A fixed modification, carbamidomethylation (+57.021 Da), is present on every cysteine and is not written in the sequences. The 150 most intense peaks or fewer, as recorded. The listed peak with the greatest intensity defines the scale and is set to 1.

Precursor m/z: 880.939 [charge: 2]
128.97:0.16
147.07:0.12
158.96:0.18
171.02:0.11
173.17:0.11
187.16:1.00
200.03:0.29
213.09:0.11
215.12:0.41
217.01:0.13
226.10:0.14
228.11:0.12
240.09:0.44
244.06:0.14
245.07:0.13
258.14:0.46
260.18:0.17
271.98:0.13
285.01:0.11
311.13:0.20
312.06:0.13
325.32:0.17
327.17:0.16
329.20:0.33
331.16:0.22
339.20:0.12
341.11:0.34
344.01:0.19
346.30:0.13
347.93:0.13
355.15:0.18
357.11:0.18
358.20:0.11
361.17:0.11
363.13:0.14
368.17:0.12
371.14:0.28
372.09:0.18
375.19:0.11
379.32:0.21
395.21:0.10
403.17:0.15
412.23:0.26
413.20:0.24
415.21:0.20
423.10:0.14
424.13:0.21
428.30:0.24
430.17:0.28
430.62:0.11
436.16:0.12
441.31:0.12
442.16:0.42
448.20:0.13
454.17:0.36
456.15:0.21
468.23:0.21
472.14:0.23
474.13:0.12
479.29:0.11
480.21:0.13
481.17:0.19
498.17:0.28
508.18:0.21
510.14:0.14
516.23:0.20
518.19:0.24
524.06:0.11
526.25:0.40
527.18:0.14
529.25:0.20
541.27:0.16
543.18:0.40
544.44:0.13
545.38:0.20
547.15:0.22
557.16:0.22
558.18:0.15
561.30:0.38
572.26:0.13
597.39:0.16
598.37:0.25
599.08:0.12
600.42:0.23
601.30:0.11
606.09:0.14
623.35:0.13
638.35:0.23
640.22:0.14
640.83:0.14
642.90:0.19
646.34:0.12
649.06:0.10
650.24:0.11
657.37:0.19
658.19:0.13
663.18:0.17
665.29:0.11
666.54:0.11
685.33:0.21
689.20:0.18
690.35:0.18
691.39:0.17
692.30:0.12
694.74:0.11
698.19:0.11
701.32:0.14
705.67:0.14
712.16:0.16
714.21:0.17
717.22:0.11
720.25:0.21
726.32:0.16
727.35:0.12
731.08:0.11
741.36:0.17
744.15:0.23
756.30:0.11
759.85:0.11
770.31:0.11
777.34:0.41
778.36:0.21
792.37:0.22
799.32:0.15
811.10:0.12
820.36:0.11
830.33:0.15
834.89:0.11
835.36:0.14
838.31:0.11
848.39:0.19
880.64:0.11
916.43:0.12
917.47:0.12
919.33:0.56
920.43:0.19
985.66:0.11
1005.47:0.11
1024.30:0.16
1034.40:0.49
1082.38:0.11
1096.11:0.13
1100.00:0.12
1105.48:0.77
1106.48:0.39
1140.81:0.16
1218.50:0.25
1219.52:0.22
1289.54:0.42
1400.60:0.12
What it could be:
1) TIEQAIADAASEWDKL (99%)
Monoisotopic mass: 1759.8628 Da
Bonds covered: 12 of 15
Observed mass: 1759.863 Da
Explained peaks: y2 = 260.18, y3 = 375.19, y4 = 561.30, y6 = 777.34, y7 = 848.39, y8 = 919.33, y9 = 1034.40, y10 = 1105.48, y11 = 1218.50, y12 = 1289.54, b2 = 215.12, b3 = 344.01, b4 = 472.14, b5 = 543.18, b7 = 727.35, y3-H2O = 357.11, y13-NH3 = 1400.60, b4-H2O = 454.17, b5-NH3 = 526.25, b6-H2O = 638.35, a2 = 187.16, y7-H2O or y15 2+ = 830.33, W immonium = 158.96, b5-NH3 iso1 = 527.18, y6 iso1 = 778.36, y8 iso1 = 920.43, y10 iso1 = 1106.48, y11 iso1 = 1219.52

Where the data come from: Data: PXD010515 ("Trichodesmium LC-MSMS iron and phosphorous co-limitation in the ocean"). The origin of the sample is Trichodesmium erythraeum IMS101. Sample conditions: strain: IMS101. The proteins underwent trypsin digestion. The peptides were measured on Orbitrap Fusion. Fragment tolerance: 0.5 m/z.